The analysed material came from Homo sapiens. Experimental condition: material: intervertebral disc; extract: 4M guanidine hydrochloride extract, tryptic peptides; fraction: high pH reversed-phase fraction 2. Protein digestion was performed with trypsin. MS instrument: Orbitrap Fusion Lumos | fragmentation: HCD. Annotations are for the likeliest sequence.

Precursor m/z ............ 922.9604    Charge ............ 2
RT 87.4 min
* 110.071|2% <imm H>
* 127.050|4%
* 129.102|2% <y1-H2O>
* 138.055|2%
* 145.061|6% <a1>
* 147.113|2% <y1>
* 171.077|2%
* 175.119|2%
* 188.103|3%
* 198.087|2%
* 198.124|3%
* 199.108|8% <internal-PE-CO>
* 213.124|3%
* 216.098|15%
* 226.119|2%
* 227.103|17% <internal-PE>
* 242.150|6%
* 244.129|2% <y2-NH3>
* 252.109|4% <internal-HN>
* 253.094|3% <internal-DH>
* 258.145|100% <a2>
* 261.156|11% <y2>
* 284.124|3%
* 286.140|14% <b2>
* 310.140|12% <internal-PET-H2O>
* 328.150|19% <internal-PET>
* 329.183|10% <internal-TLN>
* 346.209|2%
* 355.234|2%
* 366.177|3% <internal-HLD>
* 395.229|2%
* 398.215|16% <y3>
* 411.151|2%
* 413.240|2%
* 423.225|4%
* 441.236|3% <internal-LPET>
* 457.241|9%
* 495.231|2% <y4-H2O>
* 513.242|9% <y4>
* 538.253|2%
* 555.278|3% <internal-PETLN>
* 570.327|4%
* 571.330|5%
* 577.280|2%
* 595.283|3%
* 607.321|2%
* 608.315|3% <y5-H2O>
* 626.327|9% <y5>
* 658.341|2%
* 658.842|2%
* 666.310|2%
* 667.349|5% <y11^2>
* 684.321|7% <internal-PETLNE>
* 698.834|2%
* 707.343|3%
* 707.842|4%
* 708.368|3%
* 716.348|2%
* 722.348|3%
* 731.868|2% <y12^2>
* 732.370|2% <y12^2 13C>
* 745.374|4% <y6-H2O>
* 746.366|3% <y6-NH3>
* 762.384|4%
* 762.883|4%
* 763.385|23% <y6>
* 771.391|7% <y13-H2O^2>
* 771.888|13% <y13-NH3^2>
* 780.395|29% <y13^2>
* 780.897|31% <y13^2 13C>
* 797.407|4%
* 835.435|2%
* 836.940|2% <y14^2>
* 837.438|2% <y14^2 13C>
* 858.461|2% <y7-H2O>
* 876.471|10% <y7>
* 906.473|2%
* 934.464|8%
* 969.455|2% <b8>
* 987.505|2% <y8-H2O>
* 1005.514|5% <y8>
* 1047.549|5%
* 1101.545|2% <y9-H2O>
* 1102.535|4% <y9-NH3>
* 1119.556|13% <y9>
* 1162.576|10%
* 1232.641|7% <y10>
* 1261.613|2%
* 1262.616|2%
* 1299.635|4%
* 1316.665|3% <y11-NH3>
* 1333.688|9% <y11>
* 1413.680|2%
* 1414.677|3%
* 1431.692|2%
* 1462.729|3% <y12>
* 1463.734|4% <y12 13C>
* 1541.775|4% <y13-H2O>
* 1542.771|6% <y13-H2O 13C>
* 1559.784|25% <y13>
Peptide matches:
#1 (+57.02)-DLPETLNELHLDHNK (prob. 0.90)
PTMs: carbamidomethylation on the N-terminus
Formula: C79H125N23O28
Calculated monoisotopic mass: 1843.9064 Da
Precursor mass error: -0.1 ppm
Intensity explained: 75%
Cleavages seen: 14 of 14
From protein: Biglycan (BGN, P21810)
Protein positions: 226-240
Species: Homo sapiens
Order taken from the database: none